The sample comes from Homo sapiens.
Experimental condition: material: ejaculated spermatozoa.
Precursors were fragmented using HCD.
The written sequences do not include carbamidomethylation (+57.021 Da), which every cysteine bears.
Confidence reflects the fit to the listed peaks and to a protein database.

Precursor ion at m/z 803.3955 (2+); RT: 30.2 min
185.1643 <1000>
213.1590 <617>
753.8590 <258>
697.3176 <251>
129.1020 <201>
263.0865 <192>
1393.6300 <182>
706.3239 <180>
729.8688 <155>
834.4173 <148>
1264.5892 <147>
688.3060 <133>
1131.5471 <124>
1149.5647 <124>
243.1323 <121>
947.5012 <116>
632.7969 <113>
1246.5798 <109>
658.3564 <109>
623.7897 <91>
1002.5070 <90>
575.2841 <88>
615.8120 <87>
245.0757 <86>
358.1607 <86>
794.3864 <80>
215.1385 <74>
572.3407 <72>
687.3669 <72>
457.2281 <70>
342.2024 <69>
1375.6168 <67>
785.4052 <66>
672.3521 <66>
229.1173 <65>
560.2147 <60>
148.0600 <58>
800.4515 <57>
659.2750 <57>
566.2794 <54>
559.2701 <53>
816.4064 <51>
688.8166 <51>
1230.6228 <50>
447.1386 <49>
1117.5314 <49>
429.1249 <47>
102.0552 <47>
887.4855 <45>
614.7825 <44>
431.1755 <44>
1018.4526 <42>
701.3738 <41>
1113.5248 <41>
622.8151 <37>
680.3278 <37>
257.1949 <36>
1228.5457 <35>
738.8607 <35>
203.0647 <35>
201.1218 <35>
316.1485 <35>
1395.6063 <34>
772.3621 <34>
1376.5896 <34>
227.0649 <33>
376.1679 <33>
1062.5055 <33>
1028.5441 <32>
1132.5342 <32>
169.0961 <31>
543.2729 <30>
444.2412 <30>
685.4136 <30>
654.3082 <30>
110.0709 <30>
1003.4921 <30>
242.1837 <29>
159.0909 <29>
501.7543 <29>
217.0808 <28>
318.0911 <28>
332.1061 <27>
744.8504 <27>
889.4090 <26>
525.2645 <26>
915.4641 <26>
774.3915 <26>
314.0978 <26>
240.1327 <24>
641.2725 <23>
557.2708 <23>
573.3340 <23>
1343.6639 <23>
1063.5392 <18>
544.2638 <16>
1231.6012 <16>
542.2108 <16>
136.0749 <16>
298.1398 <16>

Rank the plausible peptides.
{"VLEDSDLKKSDIDE": 0.99}

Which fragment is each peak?
Imm-E = 102.0552; y1 = 148.0600; a2 = 185.1643; internal DL-CO = 201.1218; internal DS = 203.0647; b2 = 213.1590; internal LE-CO = 215.1385; internal DL = 229.1173; internal LK = 242.1837; internal LE = 243.1323; y2-H2O = 245.0757; internal KK = 257.1949; y2 = 263.0865; internal SDL-H2O = 298.1398; internal EDS-H2O = 314.0978; internal SDL = 316.1485; internal DSD = 318.0911; internal EDS = 332.1061; b3 = 342.2024; y3-H2O = 358.1607; y3 = 376.1679; internal DSDL = 431.1755; internal SDLK = 444.2412; b4 = 457.2281; b5 = 544.2638; y5-H2O = 560.2147; y10-H2O++ = 566.2794; y10++ = 575.2841; b11++ = 615.8120; y11-H2O++ = 623.7897; y11++ = 632.7969; b6-H2O = 641.2725; b12++ = 672.3521; y6-H2O = 688.3060; y12++ = 697.3176; y6 = 706.3239; b13++ = 729.8688; y13-H2O++ = 744.8504; y13++ = 753.8590; precursor-H2O++ = 794.3864; y7-H2O = 816.4064; y7 = 834.4173; y8 = 947.5012; y10-H2O = 1131.5471; y10-NH3 = 1132.5342; y10 = 1149.5647; b11 = 1230.6228; y11-H2O = 1246.5798; y11 = 1264.5892; y12-H2O = 1375.6168; y12-NH3 = 1376.5896; y12 = 1393.6300